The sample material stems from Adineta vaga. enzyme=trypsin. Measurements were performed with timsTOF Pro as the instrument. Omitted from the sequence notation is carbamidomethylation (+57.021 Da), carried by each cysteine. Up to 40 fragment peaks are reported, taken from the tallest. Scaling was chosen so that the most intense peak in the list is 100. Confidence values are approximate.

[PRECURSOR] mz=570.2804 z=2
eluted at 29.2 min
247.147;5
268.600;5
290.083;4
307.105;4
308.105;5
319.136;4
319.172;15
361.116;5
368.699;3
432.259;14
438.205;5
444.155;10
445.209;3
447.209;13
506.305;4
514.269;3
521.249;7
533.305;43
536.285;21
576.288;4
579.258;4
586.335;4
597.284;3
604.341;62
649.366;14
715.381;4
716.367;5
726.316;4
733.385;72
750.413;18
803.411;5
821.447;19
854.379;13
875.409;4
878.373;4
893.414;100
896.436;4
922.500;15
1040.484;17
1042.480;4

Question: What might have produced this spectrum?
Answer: VFCEATIGSR (high, 99%)

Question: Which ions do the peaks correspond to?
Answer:
319.17,y3
432.26,y4
533.31,y5
604.34,y6
733.39,y7
893.41,y8
447.21,y8(2+)
1040.48,y9
247.15,b2
586.34,y6-H2O
715.38,y7-H2O
716.37,y7-NH3
875.41,y8-H2O
438.21,y8-H2O(2+)
290.08,internal-CE
308.11,internal-FC
361.12,internal-CEA

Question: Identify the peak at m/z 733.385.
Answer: m/z 733.385 = y7; the last 7 residues (EATIGSR), charge 1+.

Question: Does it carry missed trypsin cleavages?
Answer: Zero.

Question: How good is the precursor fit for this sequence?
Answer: The calculated m/z equals 570.2793; accordingly, the error equals +1.9 ppm.